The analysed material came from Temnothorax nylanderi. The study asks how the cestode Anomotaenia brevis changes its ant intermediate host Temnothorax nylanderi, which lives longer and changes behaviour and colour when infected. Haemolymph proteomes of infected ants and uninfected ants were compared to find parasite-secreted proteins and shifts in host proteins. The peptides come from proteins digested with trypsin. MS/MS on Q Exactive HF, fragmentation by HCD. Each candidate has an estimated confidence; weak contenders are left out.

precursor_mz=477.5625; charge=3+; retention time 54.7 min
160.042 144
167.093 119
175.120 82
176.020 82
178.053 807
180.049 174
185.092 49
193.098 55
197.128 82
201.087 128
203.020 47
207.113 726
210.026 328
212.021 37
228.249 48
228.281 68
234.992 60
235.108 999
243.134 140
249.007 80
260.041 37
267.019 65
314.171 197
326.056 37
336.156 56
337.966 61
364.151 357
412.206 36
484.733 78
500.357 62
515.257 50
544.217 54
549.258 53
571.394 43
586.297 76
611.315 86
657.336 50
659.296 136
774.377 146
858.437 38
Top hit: IGYEH[+57.0215]YFTTSR
Confidence in the match: 0.40
Precursor neutral mass: 1429.666 Da
Fragment matches: y_6 at 774.38; y_10++ at 659.30; y_5 at 611.32; y_1 at 175.12; y_7++ at 484.73; y_8++ at 549.26